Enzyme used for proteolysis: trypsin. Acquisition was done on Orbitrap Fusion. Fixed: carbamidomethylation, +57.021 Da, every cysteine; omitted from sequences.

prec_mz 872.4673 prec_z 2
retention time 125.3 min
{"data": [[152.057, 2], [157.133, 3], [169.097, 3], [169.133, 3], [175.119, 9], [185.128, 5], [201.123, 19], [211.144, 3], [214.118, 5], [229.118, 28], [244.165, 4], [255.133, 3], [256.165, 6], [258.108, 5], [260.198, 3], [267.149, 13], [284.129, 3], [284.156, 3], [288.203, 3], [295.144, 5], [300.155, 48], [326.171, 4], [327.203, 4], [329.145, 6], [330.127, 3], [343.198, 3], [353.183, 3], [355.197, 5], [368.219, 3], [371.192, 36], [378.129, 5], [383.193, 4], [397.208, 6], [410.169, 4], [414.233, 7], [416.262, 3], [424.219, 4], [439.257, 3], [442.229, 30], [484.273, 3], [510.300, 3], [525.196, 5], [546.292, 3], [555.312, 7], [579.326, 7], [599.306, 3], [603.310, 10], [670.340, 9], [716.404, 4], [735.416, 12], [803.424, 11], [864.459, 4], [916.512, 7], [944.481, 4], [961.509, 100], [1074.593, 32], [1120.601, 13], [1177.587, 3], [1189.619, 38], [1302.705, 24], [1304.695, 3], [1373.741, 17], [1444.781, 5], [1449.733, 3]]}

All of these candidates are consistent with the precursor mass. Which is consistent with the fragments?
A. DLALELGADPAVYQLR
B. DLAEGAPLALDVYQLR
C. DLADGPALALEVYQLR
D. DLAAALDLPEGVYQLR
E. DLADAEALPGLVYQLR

The answer is D.

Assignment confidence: firm
Peak identities: 157.133 -> internal-LA-CO, 175.119 -> y1, 185.128 -> internal-LA, 201.123 -> a2, 211.144 -> internal-LP, 214.118 -> internal-AAA, 229.118 -> b2, 256.165 -> internal-LAA, 288.203 -> y2, 300.155 -> b3, 326.171 -> internal-DLP, 327.203 -> internal-LAAA, 343.198 -> a4, 353.183 -> b4-H2O, 371.192 -> b4, 383.193 -> internal-PEGV, 397.208 -> internal-LPEG, 414.233 -> a5, 416.262 -> y3, 424.219 -> b5-H2O, 439.257 -> internal-LDLP, 442.229 -> b5, 555.312 -> b6, 579.326 -> y4, 670.340 -> b7, 735.416 -> y6, 864.459 -> y7, 944.481 -> y8-NH3, 961.509 -> y8, 1074.593 -> y9, 1189.619 -> y10, 1302.705 -> y11, 1373.741 -> y12, 1444.781 -> y13